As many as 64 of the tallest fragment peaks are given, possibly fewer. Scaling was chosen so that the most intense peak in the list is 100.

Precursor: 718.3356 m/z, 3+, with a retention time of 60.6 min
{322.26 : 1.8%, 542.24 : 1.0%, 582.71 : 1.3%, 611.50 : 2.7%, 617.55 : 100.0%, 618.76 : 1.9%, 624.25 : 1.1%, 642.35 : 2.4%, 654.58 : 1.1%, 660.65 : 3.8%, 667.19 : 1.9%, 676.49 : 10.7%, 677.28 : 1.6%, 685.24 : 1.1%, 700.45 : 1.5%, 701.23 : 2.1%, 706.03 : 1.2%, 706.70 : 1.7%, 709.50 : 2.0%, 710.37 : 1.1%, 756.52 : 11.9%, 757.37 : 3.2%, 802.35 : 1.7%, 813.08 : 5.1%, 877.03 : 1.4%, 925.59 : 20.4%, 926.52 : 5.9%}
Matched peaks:
mz,ion
676.49,y13^2+
756.52,y14^2+
813.08,y15^2+
925.59,y17^2+
617.55,y17^3+
660.65,y18^3+
611.50,y17-H2O^3+
Call: SSEPQLC(cam)PGNTPKPPGESDR (90%)
Modifications: carbamidomethylation on C7
Chemical formula: C88H141N27O34S
Monoisotopic mass: 2151.9855 Da
Matched intensity: 81%
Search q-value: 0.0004
Precursor neutral mass: 2151.985 Da

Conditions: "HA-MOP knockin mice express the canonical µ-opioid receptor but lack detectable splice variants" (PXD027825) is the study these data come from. This sample is of Mus musculus origin. Enzymatic digestion was performed using trypsin. Instrument: LTQ Orbitrap Velos, CID. Fragments were measured at unit resolution, so match them within 0.5 m/z.